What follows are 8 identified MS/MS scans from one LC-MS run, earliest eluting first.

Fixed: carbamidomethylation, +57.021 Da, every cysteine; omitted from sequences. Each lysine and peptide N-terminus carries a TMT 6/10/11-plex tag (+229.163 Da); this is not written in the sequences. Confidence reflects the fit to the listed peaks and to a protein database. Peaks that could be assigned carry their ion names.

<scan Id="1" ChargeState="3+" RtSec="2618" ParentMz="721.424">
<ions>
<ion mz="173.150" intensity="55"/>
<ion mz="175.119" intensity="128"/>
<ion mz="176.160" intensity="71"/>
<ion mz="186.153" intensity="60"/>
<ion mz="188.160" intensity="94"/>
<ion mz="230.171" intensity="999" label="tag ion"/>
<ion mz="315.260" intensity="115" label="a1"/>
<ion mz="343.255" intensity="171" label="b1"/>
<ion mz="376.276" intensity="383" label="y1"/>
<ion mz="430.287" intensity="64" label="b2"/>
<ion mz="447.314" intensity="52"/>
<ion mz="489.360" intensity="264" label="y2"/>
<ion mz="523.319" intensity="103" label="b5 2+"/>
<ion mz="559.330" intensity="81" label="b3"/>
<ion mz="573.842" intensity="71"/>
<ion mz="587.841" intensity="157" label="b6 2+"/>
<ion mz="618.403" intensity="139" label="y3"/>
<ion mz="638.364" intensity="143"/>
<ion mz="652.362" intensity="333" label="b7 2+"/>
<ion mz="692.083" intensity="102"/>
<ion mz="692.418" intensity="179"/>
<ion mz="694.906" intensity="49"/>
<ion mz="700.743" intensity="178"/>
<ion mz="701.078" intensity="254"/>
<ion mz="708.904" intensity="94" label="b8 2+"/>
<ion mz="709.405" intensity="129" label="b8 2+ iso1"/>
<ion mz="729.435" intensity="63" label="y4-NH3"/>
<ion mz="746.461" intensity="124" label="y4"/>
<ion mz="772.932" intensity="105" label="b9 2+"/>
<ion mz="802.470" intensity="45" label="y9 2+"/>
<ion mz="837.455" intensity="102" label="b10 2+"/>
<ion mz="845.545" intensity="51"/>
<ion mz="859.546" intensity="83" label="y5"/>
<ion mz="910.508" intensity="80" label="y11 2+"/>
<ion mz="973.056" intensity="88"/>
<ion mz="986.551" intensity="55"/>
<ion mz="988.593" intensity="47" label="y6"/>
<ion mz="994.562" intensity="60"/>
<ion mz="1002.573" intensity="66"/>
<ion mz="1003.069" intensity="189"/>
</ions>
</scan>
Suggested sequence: LSEKEEEIQELK (confident, 99%)
Elemental formula: C87[13C]12H167N18[15N]3O31
Explained intensity: 65%
Cleavages seen: 10 of 11
Order not shown by the fragments: K4-E5

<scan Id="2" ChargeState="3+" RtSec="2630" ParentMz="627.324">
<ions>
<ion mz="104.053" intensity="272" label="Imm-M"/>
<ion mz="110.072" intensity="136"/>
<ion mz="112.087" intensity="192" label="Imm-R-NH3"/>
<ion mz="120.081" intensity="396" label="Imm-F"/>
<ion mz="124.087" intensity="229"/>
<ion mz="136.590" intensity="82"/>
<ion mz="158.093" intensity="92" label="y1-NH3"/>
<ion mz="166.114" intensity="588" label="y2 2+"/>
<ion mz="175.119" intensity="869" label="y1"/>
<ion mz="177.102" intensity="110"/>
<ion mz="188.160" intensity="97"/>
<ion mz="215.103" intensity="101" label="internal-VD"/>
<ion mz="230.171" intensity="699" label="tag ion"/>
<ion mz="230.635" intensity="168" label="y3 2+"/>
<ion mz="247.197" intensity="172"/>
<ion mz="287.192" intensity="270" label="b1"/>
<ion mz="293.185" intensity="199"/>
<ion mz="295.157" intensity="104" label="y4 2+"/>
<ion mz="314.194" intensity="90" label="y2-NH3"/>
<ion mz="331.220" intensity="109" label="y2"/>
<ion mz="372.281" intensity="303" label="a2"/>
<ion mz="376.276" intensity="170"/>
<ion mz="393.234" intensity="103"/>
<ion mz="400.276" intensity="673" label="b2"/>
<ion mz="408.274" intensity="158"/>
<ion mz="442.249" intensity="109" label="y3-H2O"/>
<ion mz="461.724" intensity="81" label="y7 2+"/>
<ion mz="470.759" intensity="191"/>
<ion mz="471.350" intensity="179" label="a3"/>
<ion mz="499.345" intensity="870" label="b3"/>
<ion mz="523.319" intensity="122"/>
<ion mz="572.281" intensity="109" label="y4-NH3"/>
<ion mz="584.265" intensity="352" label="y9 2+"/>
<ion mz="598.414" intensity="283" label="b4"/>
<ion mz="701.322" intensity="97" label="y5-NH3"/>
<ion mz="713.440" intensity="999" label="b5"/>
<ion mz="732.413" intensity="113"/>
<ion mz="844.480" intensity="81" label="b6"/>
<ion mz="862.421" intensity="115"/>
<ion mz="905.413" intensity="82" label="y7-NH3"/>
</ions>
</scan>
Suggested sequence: GLVVDMNGFEEERR (confident, 99%)
Elemental formula: C77[13C]4H131N22[15N]O26S
Explained intensity: 80%
Cleavages seen: 11 of 13
Order not shown by the fragments: G8-E10

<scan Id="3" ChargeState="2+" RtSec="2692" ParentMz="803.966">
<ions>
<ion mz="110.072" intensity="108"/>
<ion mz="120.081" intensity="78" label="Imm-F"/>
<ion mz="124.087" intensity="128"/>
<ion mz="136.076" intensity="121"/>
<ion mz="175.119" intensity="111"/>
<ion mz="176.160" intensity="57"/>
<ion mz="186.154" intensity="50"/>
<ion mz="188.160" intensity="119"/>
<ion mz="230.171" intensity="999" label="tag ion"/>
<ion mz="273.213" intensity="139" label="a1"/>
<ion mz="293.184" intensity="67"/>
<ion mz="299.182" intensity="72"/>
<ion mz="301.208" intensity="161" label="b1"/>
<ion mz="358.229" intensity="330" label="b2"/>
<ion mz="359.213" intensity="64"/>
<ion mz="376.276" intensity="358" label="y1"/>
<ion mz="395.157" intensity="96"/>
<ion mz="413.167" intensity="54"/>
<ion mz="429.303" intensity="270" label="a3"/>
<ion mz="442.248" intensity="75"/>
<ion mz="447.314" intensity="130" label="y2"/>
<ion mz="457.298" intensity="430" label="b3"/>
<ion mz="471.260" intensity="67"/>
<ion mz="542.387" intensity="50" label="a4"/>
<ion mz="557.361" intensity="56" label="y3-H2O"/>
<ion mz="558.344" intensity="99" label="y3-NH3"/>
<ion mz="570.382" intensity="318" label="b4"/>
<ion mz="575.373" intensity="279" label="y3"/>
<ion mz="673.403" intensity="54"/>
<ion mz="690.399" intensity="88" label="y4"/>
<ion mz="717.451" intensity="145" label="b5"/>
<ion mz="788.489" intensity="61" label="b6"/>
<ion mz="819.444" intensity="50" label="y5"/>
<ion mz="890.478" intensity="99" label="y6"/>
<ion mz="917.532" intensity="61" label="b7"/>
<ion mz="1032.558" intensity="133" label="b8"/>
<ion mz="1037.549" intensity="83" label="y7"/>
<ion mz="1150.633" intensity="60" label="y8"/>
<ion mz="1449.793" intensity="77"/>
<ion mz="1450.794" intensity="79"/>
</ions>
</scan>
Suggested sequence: AGVLFAEDQAK (confident, 99%)
Elemental formula: C67[13C]8H121N15[15N]2O21
Explained intensity: 76%
Cleavages seen: 10 of 10
Order not shown by the fragments: none

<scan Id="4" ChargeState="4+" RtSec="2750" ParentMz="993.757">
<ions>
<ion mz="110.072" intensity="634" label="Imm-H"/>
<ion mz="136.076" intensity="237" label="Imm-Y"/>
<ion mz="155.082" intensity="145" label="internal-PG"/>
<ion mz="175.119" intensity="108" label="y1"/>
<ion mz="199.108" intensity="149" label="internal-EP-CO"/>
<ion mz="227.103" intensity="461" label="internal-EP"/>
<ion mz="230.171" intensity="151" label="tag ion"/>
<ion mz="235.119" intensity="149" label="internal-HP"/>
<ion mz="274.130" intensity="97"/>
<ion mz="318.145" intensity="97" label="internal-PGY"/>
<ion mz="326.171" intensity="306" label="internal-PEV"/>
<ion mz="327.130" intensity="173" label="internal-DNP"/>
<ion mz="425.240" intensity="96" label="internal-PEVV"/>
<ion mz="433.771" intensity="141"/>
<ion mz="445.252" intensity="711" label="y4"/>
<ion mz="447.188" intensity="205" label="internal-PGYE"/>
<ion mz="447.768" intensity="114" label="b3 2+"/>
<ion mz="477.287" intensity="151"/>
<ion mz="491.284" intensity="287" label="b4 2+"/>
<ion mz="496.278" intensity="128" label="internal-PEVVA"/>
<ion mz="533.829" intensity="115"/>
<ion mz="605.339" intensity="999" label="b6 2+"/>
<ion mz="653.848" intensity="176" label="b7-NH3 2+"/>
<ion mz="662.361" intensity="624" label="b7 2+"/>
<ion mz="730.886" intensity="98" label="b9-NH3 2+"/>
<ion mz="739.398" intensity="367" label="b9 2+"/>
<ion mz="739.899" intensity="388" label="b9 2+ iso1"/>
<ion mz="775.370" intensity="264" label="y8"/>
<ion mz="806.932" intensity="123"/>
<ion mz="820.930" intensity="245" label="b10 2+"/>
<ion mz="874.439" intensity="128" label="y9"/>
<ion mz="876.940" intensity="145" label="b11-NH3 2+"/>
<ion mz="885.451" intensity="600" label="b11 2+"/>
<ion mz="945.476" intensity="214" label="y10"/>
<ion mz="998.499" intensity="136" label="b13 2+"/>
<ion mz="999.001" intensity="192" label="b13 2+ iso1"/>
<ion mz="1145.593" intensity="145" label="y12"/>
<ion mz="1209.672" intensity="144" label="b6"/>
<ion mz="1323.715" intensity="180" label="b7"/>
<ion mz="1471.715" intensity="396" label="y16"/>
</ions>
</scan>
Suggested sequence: KCFSIDNPGYEPEVVAVHPGGDTVAVGGTDGNVR (probable, 90%)
Elemental formula: C167[13C]8H273N45[15N]2O56S
Explained intensity: 94%
Cleavages seen: 15 of 33
Order not shown by the fragments: K1-F3, I5-D6, P8-G9, P12-E13, V14-H18, P19-D22, T23-V24, G27-D30, G31-V33

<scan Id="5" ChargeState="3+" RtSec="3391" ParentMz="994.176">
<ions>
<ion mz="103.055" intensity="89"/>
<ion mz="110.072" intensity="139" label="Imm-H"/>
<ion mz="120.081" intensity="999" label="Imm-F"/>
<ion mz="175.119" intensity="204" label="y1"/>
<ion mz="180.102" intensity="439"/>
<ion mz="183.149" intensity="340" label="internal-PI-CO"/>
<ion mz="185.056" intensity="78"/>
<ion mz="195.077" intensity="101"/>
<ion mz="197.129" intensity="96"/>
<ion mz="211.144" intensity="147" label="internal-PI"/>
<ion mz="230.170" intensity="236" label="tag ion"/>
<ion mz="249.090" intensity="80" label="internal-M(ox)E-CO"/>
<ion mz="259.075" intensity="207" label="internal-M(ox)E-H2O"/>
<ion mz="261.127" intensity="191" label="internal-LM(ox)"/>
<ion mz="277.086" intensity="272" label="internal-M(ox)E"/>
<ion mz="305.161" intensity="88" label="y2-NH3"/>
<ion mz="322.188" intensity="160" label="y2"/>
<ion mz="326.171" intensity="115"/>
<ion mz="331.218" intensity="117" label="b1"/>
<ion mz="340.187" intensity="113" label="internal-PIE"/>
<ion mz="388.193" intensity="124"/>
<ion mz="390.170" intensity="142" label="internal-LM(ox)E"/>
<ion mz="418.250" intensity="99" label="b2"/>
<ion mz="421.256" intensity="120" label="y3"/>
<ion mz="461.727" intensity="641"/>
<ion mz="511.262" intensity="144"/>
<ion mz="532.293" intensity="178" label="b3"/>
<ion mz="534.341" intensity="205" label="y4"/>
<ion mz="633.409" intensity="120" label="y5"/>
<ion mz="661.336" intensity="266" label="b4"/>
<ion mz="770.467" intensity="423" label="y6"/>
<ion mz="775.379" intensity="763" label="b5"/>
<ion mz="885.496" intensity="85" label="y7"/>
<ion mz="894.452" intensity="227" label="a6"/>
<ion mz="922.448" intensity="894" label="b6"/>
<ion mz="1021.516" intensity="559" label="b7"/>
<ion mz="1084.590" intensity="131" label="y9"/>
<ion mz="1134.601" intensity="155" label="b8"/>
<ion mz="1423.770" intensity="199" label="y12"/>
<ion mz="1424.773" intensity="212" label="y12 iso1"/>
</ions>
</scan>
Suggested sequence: TSNENFVLM(ox)EFPIEAQDHVLVFR (confident, 99%)
Elemental formula: C132[13C]4H207N32[15N]O40S
Explained intensity: 82%
Cleavages seen: 17 of 22
Order not shown by the fragments: M9-F11, P12-E14, A15-Q16

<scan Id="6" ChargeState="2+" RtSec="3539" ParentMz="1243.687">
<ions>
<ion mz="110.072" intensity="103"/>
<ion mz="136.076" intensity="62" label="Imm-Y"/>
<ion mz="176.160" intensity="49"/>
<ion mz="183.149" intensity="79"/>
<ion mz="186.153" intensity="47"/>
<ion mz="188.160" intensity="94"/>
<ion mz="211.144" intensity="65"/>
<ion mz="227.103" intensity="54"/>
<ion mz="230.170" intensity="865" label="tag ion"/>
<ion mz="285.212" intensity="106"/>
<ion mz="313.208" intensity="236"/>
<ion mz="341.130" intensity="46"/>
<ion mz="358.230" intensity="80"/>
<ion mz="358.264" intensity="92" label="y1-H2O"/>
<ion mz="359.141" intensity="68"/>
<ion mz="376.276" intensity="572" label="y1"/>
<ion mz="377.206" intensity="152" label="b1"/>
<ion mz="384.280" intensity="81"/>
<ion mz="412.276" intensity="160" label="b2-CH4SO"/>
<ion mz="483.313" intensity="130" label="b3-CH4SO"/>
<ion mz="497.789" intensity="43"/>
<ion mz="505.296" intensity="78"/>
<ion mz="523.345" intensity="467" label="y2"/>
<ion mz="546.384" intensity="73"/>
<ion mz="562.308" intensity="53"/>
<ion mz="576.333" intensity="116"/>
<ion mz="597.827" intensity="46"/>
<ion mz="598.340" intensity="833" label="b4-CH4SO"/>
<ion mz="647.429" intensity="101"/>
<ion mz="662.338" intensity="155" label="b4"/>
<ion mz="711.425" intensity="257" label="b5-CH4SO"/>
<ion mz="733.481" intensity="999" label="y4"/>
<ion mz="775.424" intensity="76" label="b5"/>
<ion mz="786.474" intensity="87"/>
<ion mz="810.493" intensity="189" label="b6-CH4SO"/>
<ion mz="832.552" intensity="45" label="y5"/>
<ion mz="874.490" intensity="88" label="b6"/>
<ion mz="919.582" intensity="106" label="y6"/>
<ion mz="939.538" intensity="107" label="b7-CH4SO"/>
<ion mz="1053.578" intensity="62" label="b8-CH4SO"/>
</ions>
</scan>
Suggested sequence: M(ox)VADLVENSYSISVPIFK (confident, 99%)
Elemental formula: C108[13C]8H186N22[15N]2O33S
Explained intensity: 76%
Cleavages seen: 9 of 17
Order not shown by the fragments: V2-D4, E7-I12, P15-I16

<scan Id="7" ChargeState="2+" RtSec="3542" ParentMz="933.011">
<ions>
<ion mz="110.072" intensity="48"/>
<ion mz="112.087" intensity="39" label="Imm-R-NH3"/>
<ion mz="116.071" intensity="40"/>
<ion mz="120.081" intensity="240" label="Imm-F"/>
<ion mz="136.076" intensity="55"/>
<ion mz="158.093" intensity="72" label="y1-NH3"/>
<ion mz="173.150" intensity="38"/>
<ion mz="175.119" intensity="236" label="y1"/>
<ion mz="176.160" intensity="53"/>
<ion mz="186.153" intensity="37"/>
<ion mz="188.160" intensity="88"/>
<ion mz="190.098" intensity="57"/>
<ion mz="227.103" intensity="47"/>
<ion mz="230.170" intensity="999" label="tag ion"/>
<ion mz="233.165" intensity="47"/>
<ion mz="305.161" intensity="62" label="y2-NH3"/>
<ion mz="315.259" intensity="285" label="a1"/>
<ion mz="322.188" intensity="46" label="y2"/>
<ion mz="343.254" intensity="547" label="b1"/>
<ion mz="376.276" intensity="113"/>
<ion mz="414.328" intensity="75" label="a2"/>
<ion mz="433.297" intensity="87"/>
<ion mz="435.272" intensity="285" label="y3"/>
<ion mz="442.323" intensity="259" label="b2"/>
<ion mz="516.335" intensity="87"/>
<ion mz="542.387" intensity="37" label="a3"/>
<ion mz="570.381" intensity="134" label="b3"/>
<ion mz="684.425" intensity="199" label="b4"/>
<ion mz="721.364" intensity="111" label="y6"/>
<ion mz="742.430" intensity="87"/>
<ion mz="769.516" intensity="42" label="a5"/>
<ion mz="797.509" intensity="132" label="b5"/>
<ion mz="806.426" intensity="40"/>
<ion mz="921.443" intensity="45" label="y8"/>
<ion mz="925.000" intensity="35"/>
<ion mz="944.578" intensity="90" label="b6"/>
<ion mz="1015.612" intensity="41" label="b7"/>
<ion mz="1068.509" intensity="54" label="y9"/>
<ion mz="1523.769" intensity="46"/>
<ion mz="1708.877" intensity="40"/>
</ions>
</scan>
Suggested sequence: LVQNLFAEGNDLFR (confident, 99%)
Elemental formula: C82[13C]4H134N21[15N]O24
Explained intensity: 79%
Cleavages seen: 11 of 13
Order not shown by the fragments: G9-D11

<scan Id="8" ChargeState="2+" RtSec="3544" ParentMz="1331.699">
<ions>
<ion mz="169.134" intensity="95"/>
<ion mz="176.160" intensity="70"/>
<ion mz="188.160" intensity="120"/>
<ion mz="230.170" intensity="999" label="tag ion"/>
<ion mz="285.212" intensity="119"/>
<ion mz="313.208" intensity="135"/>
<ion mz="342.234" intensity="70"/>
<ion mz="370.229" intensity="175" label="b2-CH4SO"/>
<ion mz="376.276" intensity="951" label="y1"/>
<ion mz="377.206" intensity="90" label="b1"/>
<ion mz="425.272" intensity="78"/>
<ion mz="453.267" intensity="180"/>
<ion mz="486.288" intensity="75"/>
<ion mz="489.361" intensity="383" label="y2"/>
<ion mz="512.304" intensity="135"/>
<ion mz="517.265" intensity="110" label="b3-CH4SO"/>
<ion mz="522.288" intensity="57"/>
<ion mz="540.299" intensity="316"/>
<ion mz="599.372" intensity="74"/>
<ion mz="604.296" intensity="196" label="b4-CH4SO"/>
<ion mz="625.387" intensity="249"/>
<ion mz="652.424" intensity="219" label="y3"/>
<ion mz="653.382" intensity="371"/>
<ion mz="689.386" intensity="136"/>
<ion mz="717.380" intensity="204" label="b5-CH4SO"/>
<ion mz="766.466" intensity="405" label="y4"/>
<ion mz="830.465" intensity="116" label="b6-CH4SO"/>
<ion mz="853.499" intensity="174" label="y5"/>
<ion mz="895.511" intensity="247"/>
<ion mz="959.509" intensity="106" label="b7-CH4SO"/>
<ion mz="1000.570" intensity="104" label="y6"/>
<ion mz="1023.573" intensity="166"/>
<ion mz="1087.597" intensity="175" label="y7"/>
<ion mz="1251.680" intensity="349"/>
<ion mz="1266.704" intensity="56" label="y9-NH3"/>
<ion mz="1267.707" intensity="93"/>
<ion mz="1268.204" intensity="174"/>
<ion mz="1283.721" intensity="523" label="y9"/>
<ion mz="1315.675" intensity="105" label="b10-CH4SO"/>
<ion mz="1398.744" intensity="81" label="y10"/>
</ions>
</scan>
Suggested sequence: M(ox)GM(ox)SIIEQLDPVSFSNYLK (confident, 99%)
Elemental formula: C113[13C]8H194N24[15N]2O36S2
Explained intensity: 61%
Cleavages seen: 10 of 18
Order not shown by the fragments: G2-L9, P11-V12

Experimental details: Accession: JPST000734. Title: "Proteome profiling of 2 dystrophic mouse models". Sample: Mus musculus. Experimental condition: strain: C57BL/6 background; material: tibialis anterior muscle; health: mixed: healthy and Duchenne muscular dystrophy models; multiplexed genotypes: wild type, mdx, mdx52 (3 mice each); fraction: IEF fraction 42. Peptides were generated by digestion with trypsin. Recorded with HCD fragmentation (instrument: Q Exactive).